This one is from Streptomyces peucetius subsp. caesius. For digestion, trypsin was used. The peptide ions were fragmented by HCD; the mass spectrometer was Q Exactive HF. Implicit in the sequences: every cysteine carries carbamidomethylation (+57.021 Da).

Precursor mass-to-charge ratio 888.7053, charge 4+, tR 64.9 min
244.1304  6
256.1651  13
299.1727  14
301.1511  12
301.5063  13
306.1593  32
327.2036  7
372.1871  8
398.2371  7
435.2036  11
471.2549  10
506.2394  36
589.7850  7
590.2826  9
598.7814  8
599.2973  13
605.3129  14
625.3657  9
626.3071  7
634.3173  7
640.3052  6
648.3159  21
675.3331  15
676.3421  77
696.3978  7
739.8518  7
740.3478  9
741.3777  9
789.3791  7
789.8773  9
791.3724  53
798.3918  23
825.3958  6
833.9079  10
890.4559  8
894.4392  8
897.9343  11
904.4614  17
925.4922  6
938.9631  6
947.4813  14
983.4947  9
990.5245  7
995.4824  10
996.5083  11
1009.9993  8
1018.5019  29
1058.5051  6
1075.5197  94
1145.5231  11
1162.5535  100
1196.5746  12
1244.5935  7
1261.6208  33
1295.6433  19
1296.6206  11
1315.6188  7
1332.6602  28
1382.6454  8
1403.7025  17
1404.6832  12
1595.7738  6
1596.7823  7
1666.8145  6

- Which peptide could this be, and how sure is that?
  {"AATNLQSHATSNVSNVAQVAALAAVSGNLDAVAEMR": "very high, 99%"}

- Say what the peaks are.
  306.16 -> y2 | 435.20 -> y3 | 506.24 -> y4 | 605.31 -> y5 | 676.34 -> y6 | 791.37 -> y7 | 904.46 -> y8 | 1018.50 -> y9 | 1075.52 -> y10 | 1162.55 -> y11 | 1261.62 -> y12 | 1332.66 -> y13 | 1403.70 -> y14 | 244.13 -> b3 | 471.25 -> b5 | 894.44 -> b9 | 995.48 -> b10 | 1196.57 -> b12 | 598.78 -> b12^2 | 1295.64 -> b13 | 648.32 -> b13^2 | 1382.65 -> b14 | 1595.77 -> b16 | 798.39 -> b16^2 | 1666.81 -> b17 | 833.91 -> b17^2 | 897.93 -> b18^2 | 947.48 -> b19^2 | 1058.51 -> y10-NH3 | 1145.52 -> y11-NH3 | 1244.59 -> y12-NH3 | 1315.62 -> y13-NH3 | 589.79 -> b12-H2O^2 | 590.28 -> b12-NH3^2 | 739.85 -> b15-H2O^2 | 740.35 -> b15-NH3^2 | 789.38 -> b16-H2O^2 | 789.88 -> b16-NH3^2 | 825.40 -> b17-NH3^2 | 938.96 -> b19-NH3^2 | 1010.00 -> b21-NH3^2 | 256.17 -> AAL internal | 299.17 -> VAQ internal | 301.15 -> SNV internal | 327.20 -> AALA internal | 372.19 -> SNVA internal | 398.24 -> VAQV internal | 1596.78 -> b16 isotope